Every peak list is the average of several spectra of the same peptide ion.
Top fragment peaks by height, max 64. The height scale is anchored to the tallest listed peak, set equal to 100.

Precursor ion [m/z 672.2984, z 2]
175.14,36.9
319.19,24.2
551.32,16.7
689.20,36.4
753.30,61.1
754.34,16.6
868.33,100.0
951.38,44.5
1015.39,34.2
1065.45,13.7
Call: QSLM[Oxidation]DDYVGSGR
How sure: 90%
Mods: oxidation on M4 | Chemical formula: C54H86N16O22S | Theoretical neutral mass: 1342.5823 Da | Intensity explained: 92% | Residues the ladder does not order: Q1-L3, D6-G9, S10-G11
Ions assigned:
175.14,36.9 = y(1)
319.19,24.2 = y(3)
551.32,16.7 = none
689.20,36.4 = b(6)-NH3
753.30,61.1 = y(7)
754.34,16.6 = y(7) isotope
868.33,100.0 = y(8)
951.38,44.5 = b(8)-NH3
1015.39,34.2 = y(9)
1065.45,13.7 = none

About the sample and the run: Sample from Zea mays. These are HCD spectra. The fragment scans are low resolution (about ±0.5 m/z).